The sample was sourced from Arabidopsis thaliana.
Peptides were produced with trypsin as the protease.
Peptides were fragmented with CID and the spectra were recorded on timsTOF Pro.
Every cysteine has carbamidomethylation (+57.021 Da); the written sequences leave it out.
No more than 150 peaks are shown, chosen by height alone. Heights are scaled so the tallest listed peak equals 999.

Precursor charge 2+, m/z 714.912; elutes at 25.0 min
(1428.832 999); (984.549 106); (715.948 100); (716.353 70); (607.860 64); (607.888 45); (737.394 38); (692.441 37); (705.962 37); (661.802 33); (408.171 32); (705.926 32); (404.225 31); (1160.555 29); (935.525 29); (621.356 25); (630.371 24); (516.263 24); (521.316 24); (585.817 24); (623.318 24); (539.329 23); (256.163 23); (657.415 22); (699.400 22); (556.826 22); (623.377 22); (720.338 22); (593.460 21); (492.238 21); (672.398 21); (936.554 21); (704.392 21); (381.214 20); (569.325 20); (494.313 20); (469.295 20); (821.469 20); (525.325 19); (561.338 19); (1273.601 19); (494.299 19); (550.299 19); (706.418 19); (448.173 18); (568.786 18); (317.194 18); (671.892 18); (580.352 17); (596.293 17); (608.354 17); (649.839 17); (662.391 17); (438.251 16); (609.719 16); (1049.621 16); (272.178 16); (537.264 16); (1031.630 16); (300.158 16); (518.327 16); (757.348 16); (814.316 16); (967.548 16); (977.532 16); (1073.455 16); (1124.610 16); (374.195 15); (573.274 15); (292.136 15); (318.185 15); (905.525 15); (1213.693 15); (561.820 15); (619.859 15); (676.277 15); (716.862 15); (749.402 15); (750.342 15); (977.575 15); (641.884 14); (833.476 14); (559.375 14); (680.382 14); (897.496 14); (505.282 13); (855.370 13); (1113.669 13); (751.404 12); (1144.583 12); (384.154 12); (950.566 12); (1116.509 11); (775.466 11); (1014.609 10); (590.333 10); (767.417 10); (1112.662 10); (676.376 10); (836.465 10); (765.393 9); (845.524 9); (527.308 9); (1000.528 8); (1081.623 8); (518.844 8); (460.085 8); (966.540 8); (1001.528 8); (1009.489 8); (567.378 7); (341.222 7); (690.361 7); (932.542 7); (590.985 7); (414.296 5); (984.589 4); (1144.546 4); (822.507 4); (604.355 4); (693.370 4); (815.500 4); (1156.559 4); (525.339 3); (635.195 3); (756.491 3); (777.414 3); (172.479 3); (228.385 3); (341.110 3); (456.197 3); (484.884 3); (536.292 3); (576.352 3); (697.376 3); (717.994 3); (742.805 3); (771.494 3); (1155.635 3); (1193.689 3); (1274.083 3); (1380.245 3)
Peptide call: SKTKYEVVLYAK (fairly confident)
Mods: none | Molecular formula: C67H109N15O19 | Calculated monoisotopic mass: 1427.8024 Da | Backbone bonds with an ion: 8 of 11 | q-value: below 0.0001 | Protein: Proline-rich extensin-like family protein (AXX17_At2g40630, A0A178VNN8) | Position in protein: 77-88 | Organism: Arabidopsis thaliana | Order taken from the database: S1-K2, Y10-K12
Fragment ions: 984.55 y8 | 737.39 b6 | 692.44 y6 | 935.53 b8 | 556.83 y9^2 | 381.21 y3 | 494.30 y4 | 580.35 a5 | 608.35 b5 | 662.39 y11-H2O^2 | 300.16 b3-NH3 | 1213.69 y10 | 590.33 b5-H2O | 836.47 b7 | 966.54 y8-H2O | 576.35 y5-NH3